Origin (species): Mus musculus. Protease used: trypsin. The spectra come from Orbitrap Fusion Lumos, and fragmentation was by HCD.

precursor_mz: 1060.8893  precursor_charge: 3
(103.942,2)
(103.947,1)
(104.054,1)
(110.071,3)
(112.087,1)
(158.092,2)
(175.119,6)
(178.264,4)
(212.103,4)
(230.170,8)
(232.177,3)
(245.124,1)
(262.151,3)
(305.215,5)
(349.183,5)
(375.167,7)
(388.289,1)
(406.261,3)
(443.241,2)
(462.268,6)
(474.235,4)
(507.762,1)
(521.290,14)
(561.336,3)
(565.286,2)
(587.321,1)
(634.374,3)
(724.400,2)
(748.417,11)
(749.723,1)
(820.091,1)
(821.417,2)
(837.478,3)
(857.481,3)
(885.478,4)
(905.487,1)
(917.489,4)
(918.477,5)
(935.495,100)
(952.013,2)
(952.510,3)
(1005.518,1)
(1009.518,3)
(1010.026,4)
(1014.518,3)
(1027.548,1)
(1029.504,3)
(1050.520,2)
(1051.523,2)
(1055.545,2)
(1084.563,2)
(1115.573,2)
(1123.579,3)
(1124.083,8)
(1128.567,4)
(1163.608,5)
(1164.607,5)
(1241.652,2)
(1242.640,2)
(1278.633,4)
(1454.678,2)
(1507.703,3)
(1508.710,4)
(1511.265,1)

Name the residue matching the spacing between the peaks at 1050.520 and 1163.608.
Between the peaks lies a gap of 113.088, matching leucine or isoleucine (L/I), for which the residue mass is 113.084.

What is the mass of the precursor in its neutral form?
It is 3179.646 Da, since (m/z − 1.00728) × 3 gives that value.

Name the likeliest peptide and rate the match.
[TMTpro]-TDLNHENLK[TMTpro]GGDDLDPNYVLSSR - 99%

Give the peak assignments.
175.119 = y1 | 262.151 = y2 | 349.183 = y3 | 462.268 = y4 | 561.336 = y5 | 724.400 = y6 | 935.495 = y8 | 1050.520 = y9 | 1163.608 = y10 | 1278.633 = y11 | 1507.703 = y14 | 406.261 = b1 | 521.290 = b2 | 634.374 = b3 | 748.417 = b4 | 885.478 = b5 | 443.241 = b5 2+ | 1014.518 = b6 | 507.762 = b6 2+ | 1128.567 = b7 | 1241.652 = b8 | 837.478 = b9 2+ | 952.013 = b12 2+ | 1009.518 = b13 2+ | 1123.579 = b15 2+ | 158.092 = y1-NH3 | 245.124 = y2-NH3 | 821.417 = y7-NH3 | 917.489 = y8-H2O | 918.477 = y8-NH3 | 857.481 = b10-NH3 2+ | 212.103 = int PN | 375.167 = int PNY | 474.235 = int PNYV | 587.321 = int PNYVL | 110.071 = immonium H | 112.087 = immonium R-NH3 | 305.215 = whole tag | 952.510 = b12 2+ isotope | 1010.026 = b13 2+ isotope | 1051.523 = y9 isotope | 1164.607 = y10 isotope | 1508.710 = y14 isotope

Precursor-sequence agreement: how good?
The m/z calculates to 1060.8854, so the error is +3.7 ppm.

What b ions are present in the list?
b1, b2, b3, b4, b5, b6, b7, b8, b9, b12, b13 and b15.